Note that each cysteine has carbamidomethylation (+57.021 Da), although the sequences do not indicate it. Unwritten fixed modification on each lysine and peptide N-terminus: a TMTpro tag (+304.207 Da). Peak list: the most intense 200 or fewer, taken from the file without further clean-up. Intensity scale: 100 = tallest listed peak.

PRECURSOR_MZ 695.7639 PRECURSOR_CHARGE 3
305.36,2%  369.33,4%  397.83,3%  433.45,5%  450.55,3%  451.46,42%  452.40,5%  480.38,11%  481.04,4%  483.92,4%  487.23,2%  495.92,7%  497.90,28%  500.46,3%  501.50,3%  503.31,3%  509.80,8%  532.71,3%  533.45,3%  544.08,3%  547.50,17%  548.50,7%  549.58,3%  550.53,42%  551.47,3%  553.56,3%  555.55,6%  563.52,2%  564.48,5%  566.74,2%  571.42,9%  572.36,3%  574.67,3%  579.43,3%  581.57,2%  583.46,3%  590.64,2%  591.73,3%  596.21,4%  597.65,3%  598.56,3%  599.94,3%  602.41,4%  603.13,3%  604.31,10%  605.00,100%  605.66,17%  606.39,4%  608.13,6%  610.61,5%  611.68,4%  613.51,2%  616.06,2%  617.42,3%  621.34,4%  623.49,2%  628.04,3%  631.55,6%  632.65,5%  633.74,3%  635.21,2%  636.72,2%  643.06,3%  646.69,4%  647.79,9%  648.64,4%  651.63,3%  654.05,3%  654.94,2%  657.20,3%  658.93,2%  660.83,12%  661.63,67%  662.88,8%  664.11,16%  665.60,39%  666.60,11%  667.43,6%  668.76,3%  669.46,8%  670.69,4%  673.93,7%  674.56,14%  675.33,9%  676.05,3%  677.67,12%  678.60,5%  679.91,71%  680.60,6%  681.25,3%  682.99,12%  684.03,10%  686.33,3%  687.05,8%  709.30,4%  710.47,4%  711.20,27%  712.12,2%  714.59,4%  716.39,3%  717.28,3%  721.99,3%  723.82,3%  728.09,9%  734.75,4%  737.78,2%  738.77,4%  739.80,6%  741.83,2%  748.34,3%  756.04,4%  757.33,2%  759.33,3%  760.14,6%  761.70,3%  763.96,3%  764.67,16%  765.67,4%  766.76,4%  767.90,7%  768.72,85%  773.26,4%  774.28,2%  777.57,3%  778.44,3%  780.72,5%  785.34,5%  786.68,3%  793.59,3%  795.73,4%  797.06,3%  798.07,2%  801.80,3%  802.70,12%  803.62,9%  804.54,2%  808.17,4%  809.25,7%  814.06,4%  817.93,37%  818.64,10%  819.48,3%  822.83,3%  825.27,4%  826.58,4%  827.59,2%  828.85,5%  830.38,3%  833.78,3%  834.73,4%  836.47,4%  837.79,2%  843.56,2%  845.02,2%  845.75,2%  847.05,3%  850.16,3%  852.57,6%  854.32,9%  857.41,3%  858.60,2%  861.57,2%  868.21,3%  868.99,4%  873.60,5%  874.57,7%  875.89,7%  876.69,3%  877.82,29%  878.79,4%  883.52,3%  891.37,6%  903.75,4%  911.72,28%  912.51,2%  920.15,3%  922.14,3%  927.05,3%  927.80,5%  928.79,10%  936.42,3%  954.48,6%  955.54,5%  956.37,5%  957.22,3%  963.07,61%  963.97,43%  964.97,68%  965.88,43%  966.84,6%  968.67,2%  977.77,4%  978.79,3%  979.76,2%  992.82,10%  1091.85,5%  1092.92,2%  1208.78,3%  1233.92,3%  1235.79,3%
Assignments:
451.46: y1
550.53: y2
665.60: y3
764.67: y4
877.82: y5
992.82: y6
1091.85: y7
497.90: b4^2+
547.50: b5^2+
605.00: b6^2+
661.63: b7^2+
711.20: b8^2+
768.72: b9^2+
817.93: b10^2+
452.40: y1 iso1
551.47: y2 iso1
666.60: y3 iso1
765.67: y4 iso1
878.79: y5 iso1
1092.92: y7 iso1
Top hit: KGAEVDLVDVK (prob. 99%)
Chemical formula: C75[13C]21H164N16[15N]6O27; Calculated mass: 2084.2663 Da; Mass error: +1.7 ppm; Explained intensity: 35%; Backbone bonds with an ion: 7 of 10; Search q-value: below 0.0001; Source protein: Ankyrin repeat and SOCS box protein 1 (ASB1, Q9Y576); Protein positions: 100-110; Taxon: Homo sapiens

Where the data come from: The sample was sourced from Homo sapiens. Recorded for this sample: strain: Ramos; material: cells. Proteolysis: trypsin. The method of fragmentation was CID. Fragment tolerance: 0.5 m/z.